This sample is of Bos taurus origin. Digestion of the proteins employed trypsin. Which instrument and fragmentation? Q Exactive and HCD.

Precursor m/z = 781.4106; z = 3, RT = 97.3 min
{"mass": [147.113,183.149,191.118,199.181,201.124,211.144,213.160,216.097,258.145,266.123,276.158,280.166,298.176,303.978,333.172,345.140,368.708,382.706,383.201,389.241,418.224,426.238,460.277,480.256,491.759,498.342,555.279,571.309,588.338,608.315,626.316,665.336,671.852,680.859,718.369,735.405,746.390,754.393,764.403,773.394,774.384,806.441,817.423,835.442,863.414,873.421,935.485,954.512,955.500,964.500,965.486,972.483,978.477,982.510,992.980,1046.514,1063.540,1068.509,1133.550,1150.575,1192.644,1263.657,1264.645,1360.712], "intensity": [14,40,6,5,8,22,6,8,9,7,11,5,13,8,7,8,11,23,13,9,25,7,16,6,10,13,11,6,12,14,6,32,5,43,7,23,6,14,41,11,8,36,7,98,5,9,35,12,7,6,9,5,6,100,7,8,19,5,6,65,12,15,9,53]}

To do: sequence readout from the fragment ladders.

With m/z 781.4106 and charge 3+, the precursor has a neutral mass of 2341.210 Da.

Take water plus a proton (19.018) as the start and read the y series from the C-terminus:
y1 147.113: +128.095 = K
y2 276.158: +129.045 = E
y3 389.241: +113.083 = L/I
y4 460.277: +71.036 = A
y5 588.338: +128.061 = Q
y6 735.405: +147.067 = F
y7 806.441: +71.036 = A
y8 935.485: +129.044 = E
y9 1063.540: +128.055 = Q
y10 1150.575: +87.035 = S
y11 1263.657: +113.082 = L/I
y12 1360.712: +97.055 = P
What is left from the last y ion to MH+: 981.51 = an unread stretch

The b ladder begins at 1.007 (a proton) and is read from the N-terminus:
b2 266.123: +265.116 = a gap consistent with H + Q
b4 480.256: +214.133 = a gap consistent with L/I + T
b5 608.315: +128.059 = Q
b6 665.336: +57.021 = G
b7 764.403: +99.067 = V
b8 835.442: +71.039 = A
b9 982.510: +147.068 = F
b11 1192.644: +210.134 = a gap consistent with L/I + P

Partial sequence: [265.116][214.133]QGVAFPLSQEAFQALEK. L = Leu or Ile.

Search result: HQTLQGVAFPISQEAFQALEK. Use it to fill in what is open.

265.116 Da is HQ, whose residues add up to 265.117.
214.133 Da is TL, whose residues add up to 214.132.
The whole peptide comes to 2341.207 Da, against 2341.210 measured.

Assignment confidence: 99%
Annotated peaks: 147.113 y1 | 183.149 PI-28 internal | 201.124 IS internal | 211.144 PI internal | 216.097 SQ internal | 258.145 y2-18 | 266.123 b2 | 276.158 y2 | 280.166 PIS-18 internal | 298.176 PIS internal | 333.172 b6^2 | 345.140 SQE internal | 382.706 b7^2 | 389.241 y3 | 418.224 b8^2 | 460.277 y4 | 480.256 b4 | 491.759 b9^2 | 555.279 PISQE internal | 571.309 y5-17 | 588.338 y5 | 608.315 b5 | 626.316 PISQEA internal | 665.336 b6 | 671.852 y12-18^2 | 680.859 y12^2 | 735.405 y6 | 746.390 b7-18 | 754.393 y13^2 | 764.403 b7 | 806.441 y7 | 835.442 b8 | 935.485 y8 | 954.512 a9 | 964.500 b9-18 | 965.486 b9-17 | 982.510 b9 | 1046.514 y9-17 | 1063.540 y9 | 1133.550 y10-17 | 1150.575 y10 | 1192.644 b11 | 1263.657 y11 | 1360.712 y12